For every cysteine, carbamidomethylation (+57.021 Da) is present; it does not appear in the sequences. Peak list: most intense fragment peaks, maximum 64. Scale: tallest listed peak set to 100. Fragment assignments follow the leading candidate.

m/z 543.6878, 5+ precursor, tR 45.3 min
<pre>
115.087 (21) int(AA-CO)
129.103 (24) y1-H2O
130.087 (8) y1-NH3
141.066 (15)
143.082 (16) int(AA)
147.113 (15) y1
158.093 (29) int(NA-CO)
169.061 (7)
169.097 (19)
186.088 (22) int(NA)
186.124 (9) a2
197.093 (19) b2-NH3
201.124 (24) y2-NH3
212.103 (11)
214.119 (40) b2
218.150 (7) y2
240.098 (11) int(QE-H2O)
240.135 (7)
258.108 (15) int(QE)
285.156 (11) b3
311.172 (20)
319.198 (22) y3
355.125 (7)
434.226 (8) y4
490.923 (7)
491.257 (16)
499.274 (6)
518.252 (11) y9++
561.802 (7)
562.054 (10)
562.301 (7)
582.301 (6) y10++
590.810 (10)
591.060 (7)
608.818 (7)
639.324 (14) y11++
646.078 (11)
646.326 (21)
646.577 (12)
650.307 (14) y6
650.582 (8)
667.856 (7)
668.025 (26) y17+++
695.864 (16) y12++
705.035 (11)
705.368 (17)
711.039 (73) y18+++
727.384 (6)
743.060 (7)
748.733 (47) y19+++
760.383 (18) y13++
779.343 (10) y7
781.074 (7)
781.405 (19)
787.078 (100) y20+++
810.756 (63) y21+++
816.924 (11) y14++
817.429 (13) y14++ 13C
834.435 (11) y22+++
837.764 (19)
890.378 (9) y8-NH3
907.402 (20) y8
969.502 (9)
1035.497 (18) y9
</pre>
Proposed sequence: VNAADIENRVLELNKKQESEDTAK (99%)
Modified residues: none; Molecular formula: C113H192N34O43; Monoisotopic mass: 2713.3883 Da; Precursor error: +5.3 ppm; Matched intensity: 71%; Backbone bonds with an ion: 19 of 23; Protein's organism: Homo sapiens; Neutral mass: 2713.403 Da

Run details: In terms of species, the sample is from Homo sapiens. The digesting enzyme was trypsin. Fragmentation mode: HCD.